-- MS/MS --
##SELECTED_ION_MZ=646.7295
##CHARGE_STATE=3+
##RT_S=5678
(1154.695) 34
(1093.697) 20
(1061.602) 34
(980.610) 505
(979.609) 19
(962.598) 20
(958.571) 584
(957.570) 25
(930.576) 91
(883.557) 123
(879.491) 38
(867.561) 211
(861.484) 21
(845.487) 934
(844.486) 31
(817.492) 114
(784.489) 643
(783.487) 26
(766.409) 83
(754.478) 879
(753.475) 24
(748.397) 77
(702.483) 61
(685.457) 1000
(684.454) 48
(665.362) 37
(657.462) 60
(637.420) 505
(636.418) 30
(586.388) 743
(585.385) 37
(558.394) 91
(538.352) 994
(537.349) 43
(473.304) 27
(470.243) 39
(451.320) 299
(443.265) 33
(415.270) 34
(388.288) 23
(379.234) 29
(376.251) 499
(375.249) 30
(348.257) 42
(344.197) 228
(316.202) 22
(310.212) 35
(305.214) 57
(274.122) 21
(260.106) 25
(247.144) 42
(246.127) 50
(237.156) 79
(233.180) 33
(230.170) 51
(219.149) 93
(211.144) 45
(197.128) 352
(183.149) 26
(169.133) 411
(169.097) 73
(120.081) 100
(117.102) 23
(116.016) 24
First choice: [TMTpro]-APLVC[Carbamidomethyl]LPVFVSK[TMTpro]
Conf.: secure
Modified residues: a TMTpro tag on the N-terminus, carbamidomethylation on C5 and a TMTpro tag on K12 | Mass error: -0.1 ppm | Bond coverage: 11 of 11 | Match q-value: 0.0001 | Order not fixed by the main ion series: none
Fragment annotation: immonium F (120.081), int PV-CO (169.133), int PL-CO (183.149), int PV (197.128), int PL (211.144), int VF-CO (219.149), int C[Carbamidomethyl]L-CO (246.127), int VF (247.144), int VC[Carbamidomethyl] (260.106), int C[Carbamidomethyl]L (274.122), whole tag (305.214), y3-H2O++ (310.212), int PVF (344.197), a1 (348.257), b1 (376.251), int PVFV (443.265), y1 (451.320), int PLVC[Carbamidomethyl] (470.243), b2 (473.304), y2 (538.352), a3 (558.394), b3 (586.388), y3 (637.420), a4 (657.462), b4 (685.457), y4 (784.489), a5 (817.492), b5 (845.487), y5 (883.557), a6 (930.576), b6 (958.571), y6-H2O (962.598), y6 (980.610), y7 (1093.697), b8 (1154.695)

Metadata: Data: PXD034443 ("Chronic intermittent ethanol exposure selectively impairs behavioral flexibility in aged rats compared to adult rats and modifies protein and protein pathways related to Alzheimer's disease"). Source species: Rattus norvegicus. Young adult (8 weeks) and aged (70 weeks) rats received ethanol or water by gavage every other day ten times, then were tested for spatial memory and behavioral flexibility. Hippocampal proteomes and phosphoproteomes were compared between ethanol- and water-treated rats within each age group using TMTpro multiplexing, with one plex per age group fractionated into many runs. Conditions of this sample: material: hippocampus; time: aged (70 weeks old at start); tmt mix: ethanol gavage and water gavage rats; fraction: 3. Enzyme used for proteolysis: trypsin. Instrument of acquisition: Q Exactive HF.